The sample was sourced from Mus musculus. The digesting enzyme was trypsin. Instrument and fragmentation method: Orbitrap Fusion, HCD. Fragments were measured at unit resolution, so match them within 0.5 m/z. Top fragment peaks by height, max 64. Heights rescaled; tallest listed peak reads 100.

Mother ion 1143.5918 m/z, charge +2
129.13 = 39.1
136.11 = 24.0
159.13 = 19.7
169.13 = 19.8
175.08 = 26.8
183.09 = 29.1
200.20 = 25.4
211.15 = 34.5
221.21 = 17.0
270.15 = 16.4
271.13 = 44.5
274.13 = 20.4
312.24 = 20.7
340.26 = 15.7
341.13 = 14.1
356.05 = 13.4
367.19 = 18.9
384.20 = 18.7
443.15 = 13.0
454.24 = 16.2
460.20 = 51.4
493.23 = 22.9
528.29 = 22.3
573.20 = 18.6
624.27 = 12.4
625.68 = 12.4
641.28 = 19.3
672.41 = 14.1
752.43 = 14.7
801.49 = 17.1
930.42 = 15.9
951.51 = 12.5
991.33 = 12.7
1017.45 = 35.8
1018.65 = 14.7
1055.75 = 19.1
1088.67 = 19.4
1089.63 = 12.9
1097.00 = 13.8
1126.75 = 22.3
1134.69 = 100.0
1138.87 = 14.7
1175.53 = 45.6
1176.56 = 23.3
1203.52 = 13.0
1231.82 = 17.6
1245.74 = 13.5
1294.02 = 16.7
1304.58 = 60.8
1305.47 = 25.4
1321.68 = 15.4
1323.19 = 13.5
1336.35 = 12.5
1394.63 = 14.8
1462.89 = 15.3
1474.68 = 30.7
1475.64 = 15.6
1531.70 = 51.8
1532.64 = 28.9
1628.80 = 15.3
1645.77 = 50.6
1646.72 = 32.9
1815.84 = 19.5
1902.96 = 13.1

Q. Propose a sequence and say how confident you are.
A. QAALSGINGGLESASEEVIWVR
P(correct): 99%

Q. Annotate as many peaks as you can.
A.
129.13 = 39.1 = unknown
136.11 = 24.0 = unknown
159.13 = 19.7 = imm W
169.13 = 19.8 = unknown
175.08 = 26.8 = y1
183.09 = 29.1 = b2-NH3
200.20 = 25.4 = b2
211.15 = 34.5 = unknown
221.21 = 17.0 = unknown
270.15 = 16.4 = unknown
271.13 = 44.5 = b3
274.13 = 20.4 = y2
312.24 = 20.7 = unknown
340.26 = 15.7 = unknown
341.13 = 14.1 = unknown
356.05 = 13.4 = unknown
367.19 = 18.9 = b4-NH3
384.20 = 18.7 = b4
443.15 = 13.0 = a5 or y3-NH3
454.24 = 16.2 = b5-NH3
460.20 = 51.4 = y3
493.23 = 22.9 = unknown
528.29 = 22.3 = b6
573.20 = 18.6 = y4
624.27 = 12.4 = b7-NH3
625.68 = 12.4 = unknown
641.28 = 19.3 = b7
672.41 = 14.1 = y5
752.43 = 14.7 = unknown
801.49 = 17.1 = y6
930.42 = 15.9 = y7
951.51 = 12.5 = unknown
991.33 = 12.7 = unknown
1017.45 = 35.8 = y8
1018.65 = 14.7 = unknown
1055.75 = 19.1 = unknown
1088.67 = 19.4 = y9
1089.63 = 12.9 = y9 isotope
1097.00 = 13.8 = unknown
1126.75 = 22.3 = unknown
1134.69 = 100.0 = parent-H2O++
1138.87 = 14.7 = unknown
1175.53 = 45.6 = y10
1176.56 = 23.3 = y10 isotope
1203.52 = 13.0 = unknown
1231.82 = 17.6 = unknown
1245.74 = 13.5 = unknown
1294.02 = 16.7 = unknown
1304.58 = 60.8 = y11
1305.47 = 25.4 = y11 isotope
1321.68 = 15.4 = unknown
1323.19 = 13.5 = unknown
1336.35 = 12.5 = unknown
1394.63 = 14.8 = unknown
1462.89 = 15.3 = unknown
1474.68 = 30.7 = y13
1475.64 = 15.6 = y13 isotope
1531.70 = 51.8 = y14
1532.64 = 28.9 = y14 isotope
1628.80 = 15.3 = y15-NH3
1645.77 = 50.6 = y15
1646.72 = 32.9 = y15 isotope
1815.84 = 19.5 = y17
1902.96 = 13.1 = y18

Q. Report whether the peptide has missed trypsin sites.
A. Count: 0.

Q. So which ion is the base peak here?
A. m/z 1134.69 is parent-H2O++: the whole peptide after loss of water.

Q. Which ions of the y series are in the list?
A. y1, y2, y3, y4, y5, y6, y7, y8, y9, y10, y11, y13, y14, y15, y17 and y18.

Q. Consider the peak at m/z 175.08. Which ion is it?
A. m/z 175.08 is assigned as y1, that is, the last residue (R), charge 1+.